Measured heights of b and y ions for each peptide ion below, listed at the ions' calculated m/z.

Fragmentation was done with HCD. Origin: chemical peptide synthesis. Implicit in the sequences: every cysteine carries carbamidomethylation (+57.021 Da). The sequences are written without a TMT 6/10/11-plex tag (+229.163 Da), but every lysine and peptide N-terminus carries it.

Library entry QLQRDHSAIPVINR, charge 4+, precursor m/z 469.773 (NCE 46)
'175.119','509' (y1)
'289.162','120' (y2)
'299.687','70' (y5(2+))
'336.524','80' (b6(3+))
'358.229','280' (b1)
'365.535','50' (b7(3+))
'378.240','80' (b4(2+))
'402.246','500' (y3)
'435.753','999' (b5(2+))
'471.313','120' (b2)
'501.314','420' (y4)
'503.793','20' (y9(2+))
'504.283','400' (b6(2+))
'547.799','270' (b7(2+))
'583.317','140' (b8(2+))
'598.367','759' (y5)
'599.371','330' (b3)
'711.451','20' (y6)
'755.473','20' (b4)
'870.500','40' (b5)

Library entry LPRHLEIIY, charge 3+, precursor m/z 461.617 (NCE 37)
'182.081','130' (y1)
'295.165','10' (y2)
'298.708','20' (b3(2+))
'343.254','40' (b1)
'367.237','50' (b4(2+))
'423.779','80' (b5(2+))
'488.301','999' (b6(2+))
'544.843','160' (b7(2+))
'596.408','20' (b3)
'601.385','10' (b8(2+))
'975.594','90' (b6)
'1088.678','20' (b7)

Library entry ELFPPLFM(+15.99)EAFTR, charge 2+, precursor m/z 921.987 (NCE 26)
'359.213','285' (b1)
'472.297','285' (b2)
'619.365','999' (b3)
'1224.608','428' (y10)

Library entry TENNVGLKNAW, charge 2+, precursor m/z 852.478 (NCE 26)
'331.218','127' (b1)
'460.260','200' (b2)
'574.303','54' (b3)
'657.893','381' (b8(2+))
'688.346','200' (b4)
'714.914','563' (b9(2+))
'747.435','182' (y4)
'750.433','999' (b10(2+))
'787.415','418' (b5)
'860.519','91' (y5)
'917.541','563' (y6)
'957.520','182' (b7)
'1016.609','127' (y7)
'1130.652','127' (y8)
'1244.695','218' (y9)
'1314.778','54' (b8)
'1373.737','127' (y10)

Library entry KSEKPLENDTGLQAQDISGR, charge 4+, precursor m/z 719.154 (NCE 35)
'175.119','90' (y1)
'232.140','60' (y2)
'294.218','30' (b1(2+))
'319.172','240' (y3)
'337.734','10' (b2(2+))
'338.175','20' (y6(2+))
'387.592','80' (b4(3+))
'402.255','60' (b3(2+))
'419.943','30' (b5(3+))
'432.257','480' (y4)
'437.723','20' (y8(2+))
'457.637','70' (b6(3+))
'500.652','150' (b7(3+))
'538.666','70' (b8(3+))
'547.283','430' (y5)
'577.008','889' (b9(3+))
'580.884','190' (b4(2+))
'587.428','30' (b1)
'610.691','310' (b10(3+))
'629.698','999' (b11(3+))
'667.393','410' (b12(3+))
'675.342','450' (y6)
'685.952','60' (b6(2+))
'710.079','410' (b13(3+))
'733.758','80' (b14(3+))
'746.379','919' (y7)
'750.474','140' (b7(2+))
'776.444','30' (b15(3+))
'807.495','100' (b8(2+))
'814.786','60' (b16(3+))
'857.424','320' (y16(2+))
'865.009','450' (b9(2+))
'874.438','500' (y8)
'900.499','70' (b19(3+))
'915.532','150' (b10(2+))
'944.043','809' (b11(2+))
'1000.585','450' (b12(2+))
'1036.053','20' (y17(2+))
'1044.543','220' (y10)
'1064.615','110' (b13(2+))
'1100.133','30' (b14(2+))
'1144.090','20' (y19(2+))
'1145.591','140' (y11)
'1160.761','20' (b4)
'1221.676','30' (b16(2+))
'1260.618','30' (y12)
'1374.661','30' (y13)
'1503.703','10' (y14)
'1713.840','20' (y16)

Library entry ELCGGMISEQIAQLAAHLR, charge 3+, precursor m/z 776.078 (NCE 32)
'175.119','110' (y1)
'288.203','100' (y2)
'340.714','30' (y6(2+))
'359.213','40' (b1)
'404.743','20' (y7(2+))
'425.262','160' (y3)
'440.262','90' (y8(2+))
'472.297','50' (b2)
'496.299','200' (y4)
'496.804','30' (y9(2+))
'560.833','40' (y10(2+))
'567.336','480' (y5)
'625.354','30' (y11(2+))
'632.328','60' (b3)
'668.870','50' (y12(2+))
'680.420','390' (y6)
'689.349','40' (b4)
'746.370','509' (b5)
'808.479','480' (y7)
'877.411','999' (b6)
'879.516','969' (y8)
'990.495','619' (b7)
'992.600','300' (y9)
'1020.016','20' (b17(2+))
'1076.558','10' (b18(2+))
'1077.527','190' (b8)
'1120.659','170' (y10)
'1206.570','190' (b9)
'1249.701','70' (y11)
'1334.628','210' (b10)
'1447.712','40' (b11)
'1518.749','40' (b12)